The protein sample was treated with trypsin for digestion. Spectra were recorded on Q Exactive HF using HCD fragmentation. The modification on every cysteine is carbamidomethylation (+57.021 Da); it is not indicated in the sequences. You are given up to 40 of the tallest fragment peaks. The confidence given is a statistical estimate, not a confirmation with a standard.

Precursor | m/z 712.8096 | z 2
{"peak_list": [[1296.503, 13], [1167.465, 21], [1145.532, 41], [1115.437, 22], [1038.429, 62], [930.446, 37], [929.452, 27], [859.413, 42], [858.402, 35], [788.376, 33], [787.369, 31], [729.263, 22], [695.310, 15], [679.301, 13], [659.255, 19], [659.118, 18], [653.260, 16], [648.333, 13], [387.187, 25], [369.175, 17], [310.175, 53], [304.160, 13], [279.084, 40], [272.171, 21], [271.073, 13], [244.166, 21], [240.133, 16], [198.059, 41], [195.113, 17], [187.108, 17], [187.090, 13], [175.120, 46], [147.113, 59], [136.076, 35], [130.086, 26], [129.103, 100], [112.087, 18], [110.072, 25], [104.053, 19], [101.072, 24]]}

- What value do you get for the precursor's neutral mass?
  Result 1423.605 Da; calc: (m/z − 1.00728) × 2.

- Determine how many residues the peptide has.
  The peptide has 11 residues.

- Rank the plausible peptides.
    KEEPEEEEDYK, almost certain

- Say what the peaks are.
  y1-H2O at 129.103, y8 at 1038.429, y1 at 147.113, y2 at 310.175, imm. Y at 136.076, y1-NH3 at 130.086, b3 at 387.187, b9 at 1115.437, y9 at 1167.465, b3-H2O at 369.175, b2-H2O at 240.133, y10 at 1296.503

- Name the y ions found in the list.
  y1, y2, y8, y9 and y10.

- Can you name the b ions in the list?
  b3 and b9.

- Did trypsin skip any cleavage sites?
  Missed sites: 1, after K1.